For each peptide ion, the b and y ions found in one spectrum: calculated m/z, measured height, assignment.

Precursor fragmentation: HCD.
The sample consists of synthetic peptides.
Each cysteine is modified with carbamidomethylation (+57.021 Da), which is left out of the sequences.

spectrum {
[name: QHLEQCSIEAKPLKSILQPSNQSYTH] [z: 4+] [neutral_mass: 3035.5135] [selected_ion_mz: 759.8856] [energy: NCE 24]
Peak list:
1196.5365	4 b10
1174.5487	5 y10
1121.0973	2 y20^2+
1061.4647	6 y9
1052.5646	7 b18^2+
1021.0393	6 y18^2+
988.5353	6 b17^2+
961.1553	3 b25^3+
956.5180	5 y17^2+
933.4061	100 y8
931.9933	4 b16^2+
924.4726	22 y24^3+
920.9995	3 y16^2+
886.7779	15 y23^3+
856.9520	27 y15^2+
844.1076	7 b22^3+
843.7637	12 y22^3+
836.3533	2 y7
801.4214	6 b21^3+
801.0775	5 y21^3+
796.3406	3 b6
751.8835	55 y13^2+
749.3213	5 y6
711.3457	4 b12^2+
702.0455	7 b18^3+
681.0286	4 y18^3+
659.3593	7 b17^3+
638.0144	3 y17^3+
635.2784	3 y5
621.6646	3 b16^3+
587.7780	3 y10^2+
563.2533	4 b9^2+
531.2360	5 y9^2+
507.2198	5 y4
498.7320	3 b8^2+
467.2067	48 y8^2+
442.1900	5 b7^2+
420.1878	2 y3
379.2088	7 b3
266.1248	12 b2
257.1244	12 y2
156.0768	24 y1
}

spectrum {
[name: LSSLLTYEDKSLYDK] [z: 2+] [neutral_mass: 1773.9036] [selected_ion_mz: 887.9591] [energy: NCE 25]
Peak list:
1628.8054	15 b14
1513.7784	14 b13
1374.6787	46 y11
1350.7151	11 b12
1261.5947	100 y10
1237.6311	4 b11
1160.5470	46 y9
1150.5990	4 b10
1022.5041	4 b9
997.4836	28 y8
868.4411	17 y7
831.4171	39 y14^2+
814.9063	6 b14^2+
787.9011	55 y13^2+
753.4141	20 y6
744.3850	21 y12^2+
687.8430	21 y11^2+
631.3010	5 y10^2+
625.3192	13 y5
615.3712	6 b6
538.2871	4 y4
514.3235	13 b5
425.2031	24 y3
401.2395	28 b4
288.1554	15 b3
262.1397	25 y2
201.1234	6 b2
147.1128	16 y1
}

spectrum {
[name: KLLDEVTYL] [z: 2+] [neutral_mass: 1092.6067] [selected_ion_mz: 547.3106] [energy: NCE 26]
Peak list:
962.5193	71 b8
799.4560	100 b7
698.4083	30 b6
599.3399	10 b5
495.2813	2 y4
481.7633	2 b8^2+
470.2973	4 b4
400.2316	7 b7^2+
396.2129	6 y3
355.2704	4 b3
349.7078	1 b6^2+
295.1652	61 y2
242.1863	1 b2
132.1019	49 y1
}

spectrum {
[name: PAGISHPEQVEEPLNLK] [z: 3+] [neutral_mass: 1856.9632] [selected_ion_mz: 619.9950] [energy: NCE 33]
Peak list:
1432.7430	1 y12
1295.6842	54 y11
1274.6012	15 b12
1198.6313	9 y10
1145.5586	8 b11
1069.5887	19 y9
1016.5160	9 b10
941.5302	27 y8
917.4476	16 b9
880.9625	60 y16^2+
845.4440	47 y15^2+
842.4618	40 y7
816.9332	4 y14^2+
789.3890	9 b8
760.3912	11 y13^2+
742.8726	2 b14^2+
716.8752	11 y12^2+
713.4192	21 y6
686.3306	12 b13^2+
660.3464	1 b7
648.3457	24 y11^2+
637.8042	30 b12^2+
584.3766	100 y5
573.2829	18 b11^2+
563.2936	47 b6
535.2980	25 y9^2+
508.7616	13 b10^2+
487.3239	7 y4
459.2274	41 b9^2+
426.2347	12 b5
395.1981	40 b8^2+
374.2398	34 y3
357.2133	16 y6^2+
339.2027	10 b4
330.6768	1 b7^2+
292.6920	4 y5^2+
282.1505	7 b6^2+
260.1969	29 y2
244.1656	2 y4^2+
226.1186	21 b3
169.0972	45 b2
147.1128	28 y1
}

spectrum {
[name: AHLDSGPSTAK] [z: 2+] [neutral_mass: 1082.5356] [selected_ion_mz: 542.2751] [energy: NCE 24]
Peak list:
937.4374	5 b10
875.4469	100 y9
866.4003	2 b9
765.3526	1 b8
762.3629	43 y8
647.3359	15 y7
581.2678	2 b6
560.3038	6 y6
524.2463	7 b5
506.7565	38 y10^2+
503.2824	3 y5
469.2223	1 b10^2+
437.2143	10 b4
322.1874	33 b3
319.1976	1 y3
218.1499	3 y2
209.1033	91 b2
147.1128	4 y1
}

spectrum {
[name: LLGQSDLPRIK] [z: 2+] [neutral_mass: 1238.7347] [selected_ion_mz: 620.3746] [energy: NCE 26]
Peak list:
1126.6578	5 y10
1093.6365	3 b10
1013.5738	98 y9
980.5524	3 b9
956.5524	9 y8
828.4938	57 y7
741.4617	21 y6
727.3985	6 b7
626.4348	57 y5
614.3144	30 b6
563.8326	51 y10^2+
547.3218	4 b10^2+
513.3508	45 y4
507.2906	100 y9^2+
499.2875	5 b5
490.7798	2 b9^2+
478.7798	8 y8^2+
416.2980	3 y3
414.7505	3 y7^2+
412.2554	12 b4
284.1969	8 b3
260.1969	3 y2
227.1754	42 b2
147.1128	7 y1
}